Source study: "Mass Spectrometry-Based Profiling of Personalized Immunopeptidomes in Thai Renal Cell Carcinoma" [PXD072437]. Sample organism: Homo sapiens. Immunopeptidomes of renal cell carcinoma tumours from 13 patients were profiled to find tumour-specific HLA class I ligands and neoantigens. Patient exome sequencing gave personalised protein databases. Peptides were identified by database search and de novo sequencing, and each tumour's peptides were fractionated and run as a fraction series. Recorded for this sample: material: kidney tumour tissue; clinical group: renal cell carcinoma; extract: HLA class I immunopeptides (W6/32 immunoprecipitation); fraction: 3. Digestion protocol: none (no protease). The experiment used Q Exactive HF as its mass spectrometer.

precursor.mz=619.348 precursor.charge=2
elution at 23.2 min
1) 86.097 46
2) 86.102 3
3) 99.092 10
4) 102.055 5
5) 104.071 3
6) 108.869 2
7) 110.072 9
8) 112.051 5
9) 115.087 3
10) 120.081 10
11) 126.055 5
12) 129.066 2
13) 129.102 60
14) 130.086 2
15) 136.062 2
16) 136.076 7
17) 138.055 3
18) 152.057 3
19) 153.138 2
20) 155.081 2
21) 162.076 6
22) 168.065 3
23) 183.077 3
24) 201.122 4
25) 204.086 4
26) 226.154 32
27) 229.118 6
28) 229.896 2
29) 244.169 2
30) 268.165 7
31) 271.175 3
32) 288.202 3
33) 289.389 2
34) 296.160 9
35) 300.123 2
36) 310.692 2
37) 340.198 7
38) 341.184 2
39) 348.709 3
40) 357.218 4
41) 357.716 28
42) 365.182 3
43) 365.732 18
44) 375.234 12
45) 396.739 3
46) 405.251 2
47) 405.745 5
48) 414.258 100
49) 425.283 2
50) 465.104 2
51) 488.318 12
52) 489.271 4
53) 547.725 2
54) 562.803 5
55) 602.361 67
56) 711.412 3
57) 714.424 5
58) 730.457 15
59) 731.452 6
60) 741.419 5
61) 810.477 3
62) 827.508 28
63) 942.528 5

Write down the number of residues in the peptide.
11 residues long.

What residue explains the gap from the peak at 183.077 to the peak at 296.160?
Measured gap 113.083 versus residue mass 113.084: a match to leucine or isoleucine (L/I).

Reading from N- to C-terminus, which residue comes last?
It is leucine or isoleucine (L/I).

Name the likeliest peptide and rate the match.
(-17.03)-QAIDPKNLSRL [secure, 99%]

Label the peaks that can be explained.
86.10 [immonium L/I], 155.08 [a2], 183.08 [b2], 201.12 [LS internal], 226.15 [PK internal], 229.12 [ID internal], 268.17 [a3], 271.18 [y2-NH3], 288.20 [y2], 296.16 [b3], 340.20 [PKN internal], 341.18 [DPK internal], 365.73 [y6 2+], 375.23 [y3], 405.25 [y7-H2O 2+], 405.75 [y7-NH3 2+], 414.26 [y7 2+], 488.32 [y4], 602.36 [y5], 730.46 [y6], 810.48 [y7-NH3], 827.51 [y7], 942.53 [y8]

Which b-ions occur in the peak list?
b2 and b3.